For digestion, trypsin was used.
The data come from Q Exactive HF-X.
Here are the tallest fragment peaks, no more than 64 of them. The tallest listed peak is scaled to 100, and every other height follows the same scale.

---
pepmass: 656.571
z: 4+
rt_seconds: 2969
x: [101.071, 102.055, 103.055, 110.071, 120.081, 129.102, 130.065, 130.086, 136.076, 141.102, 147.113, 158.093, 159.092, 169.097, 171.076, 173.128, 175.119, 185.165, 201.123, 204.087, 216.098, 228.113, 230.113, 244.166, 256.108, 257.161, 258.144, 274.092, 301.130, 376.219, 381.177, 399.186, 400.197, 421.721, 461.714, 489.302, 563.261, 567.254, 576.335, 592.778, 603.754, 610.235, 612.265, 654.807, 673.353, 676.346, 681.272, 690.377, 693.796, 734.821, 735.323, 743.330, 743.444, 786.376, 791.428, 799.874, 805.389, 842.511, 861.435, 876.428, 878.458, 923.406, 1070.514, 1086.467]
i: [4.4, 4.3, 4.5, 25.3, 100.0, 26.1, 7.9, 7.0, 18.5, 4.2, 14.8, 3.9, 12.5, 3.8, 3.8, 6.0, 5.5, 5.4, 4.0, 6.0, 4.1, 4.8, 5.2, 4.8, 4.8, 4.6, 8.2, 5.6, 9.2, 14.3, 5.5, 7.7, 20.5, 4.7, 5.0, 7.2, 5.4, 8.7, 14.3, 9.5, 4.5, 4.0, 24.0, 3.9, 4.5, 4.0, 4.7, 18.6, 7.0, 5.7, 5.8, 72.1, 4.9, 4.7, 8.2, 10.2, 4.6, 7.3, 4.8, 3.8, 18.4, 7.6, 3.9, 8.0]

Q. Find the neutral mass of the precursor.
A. (m/z − 1.00728) × 4 = 2622.255 Da.

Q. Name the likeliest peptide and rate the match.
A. VYHYLEAGHNWDIFSTNSLTQK
Assignment confidence: 99%

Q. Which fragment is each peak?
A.
  147.113 y1
  376.219 y3
  489.302 y4
  576.335 y5
  690.377 y6
  791.428 y7
  878.458 y8
  400.197 b3
  563.261 b4
  676.346 b5
  805.389 b6
  876.428 b7
  1070.514 b9
  592.778 b10(2+)
  743.330 b12(2+)
  799.874 b13(2+)
  129.102 y1-H2O
  130.086 y1-NH3
  257.161 y2-H2O
  258.144 y2-NH3
  673.353 y6-NH3
  861.435 y8-NH3
  734.821 b12-NH3(2+)
  173.128 internal SL-CO
  201.123 internal SL
  216.098 internal TN
  230.113 internal TQ
  301.130 internal YH
  101.071 Q immonium
  102.055 E immonium
  110.071 H immonium
  120.081 F immonium
  136.076 Y immonium
  159.092 W immonium
  735.323 b12-NH3(2+) M+1

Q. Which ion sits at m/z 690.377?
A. m/z 690.377 is identified as y6, representing the last 6 residues (NSLTQK), charge 1+.

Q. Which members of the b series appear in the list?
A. b3, b4, b5, b6, b7, b9, b10, b12 and b13.